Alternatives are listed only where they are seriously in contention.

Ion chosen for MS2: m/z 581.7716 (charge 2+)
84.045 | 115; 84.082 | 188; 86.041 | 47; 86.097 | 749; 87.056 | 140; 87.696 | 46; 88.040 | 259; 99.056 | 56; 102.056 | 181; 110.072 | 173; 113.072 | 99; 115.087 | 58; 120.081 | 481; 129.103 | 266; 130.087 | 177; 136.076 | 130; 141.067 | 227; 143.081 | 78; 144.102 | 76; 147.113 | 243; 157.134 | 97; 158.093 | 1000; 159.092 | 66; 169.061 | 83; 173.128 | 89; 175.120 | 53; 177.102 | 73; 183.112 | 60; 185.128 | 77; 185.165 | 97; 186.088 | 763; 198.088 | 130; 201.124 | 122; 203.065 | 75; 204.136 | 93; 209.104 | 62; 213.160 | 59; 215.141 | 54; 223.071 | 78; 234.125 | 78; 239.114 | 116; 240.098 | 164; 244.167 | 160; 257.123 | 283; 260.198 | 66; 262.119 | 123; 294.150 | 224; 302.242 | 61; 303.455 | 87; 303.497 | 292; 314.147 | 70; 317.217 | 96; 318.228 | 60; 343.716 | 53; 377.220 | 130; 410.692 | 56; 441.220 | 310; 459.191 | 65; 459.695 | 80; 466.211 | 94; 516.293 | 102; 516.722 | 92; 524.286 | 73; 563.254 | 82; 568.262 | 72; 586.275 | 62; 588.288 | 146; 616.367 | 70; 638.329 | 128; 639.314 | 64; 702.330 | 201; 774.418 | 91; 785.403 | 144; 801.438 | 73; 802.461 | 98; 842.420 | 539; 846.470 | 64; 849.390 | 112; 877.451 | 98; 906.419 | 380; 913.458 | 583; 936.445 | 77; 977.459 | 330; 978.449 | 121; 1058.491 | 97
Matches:
* NAAGFNFFM[Oxidation]K [99%]
Modifications: oxidation on M9
Elemental formula: C54H75N13O14S
Calculated mass: 1161.5277 Da
Mass error: +0.8 ppm
Cleavages seen: 8 of 9
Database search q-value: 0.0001
Residues whose order the peaks leave open: N1-A2
Ion assignments: 84.082 [imm(K-NH3)]; 87.056 [a1]; 120.081 [imm(F)]; 129.103 [y1-H2O]; 130.087 [y1-NH3]; 147.113 [y1]; 158.093 [a2]; 169.061 [b2-NH3]; 186.088 [b2]; 239.114 [b3-H2O]; 240.098 [b3-NH3]; 257.123 [b3]; 294.150 [y2]; 314.147 [b4]; 377.220 [y3-CH4SO]; 441.220 [y3]; 466.211 [internal-GFNF]; 524.286 [y4-CH4SO]; 588.288 [y4]; 638.329 [y5-CH4SO]; 702.330 [y5]; 785.403 [y6-CH4SO]; 842.420 [y7-CH4SO]; 849.390 [y6]; 906.419 [y7]; 913.458 [y8-CH4SO]; 977.459 [y8]

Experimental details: Origin (species): Drosophila melanogaster. The study examines how synthetic foldamers that mimic double-stranded DNA affect the chromatin-bound proteome, with a focus on interference with the origin recognition complex. Drosophila cells were grown with 10 µM foldamer or without foldamer for 48 h, then separated into subcellular fractions for proteomic comparison. Protease for the digest: trypsin. Which instrument and fragmentation? Q Exactive HF and HCD.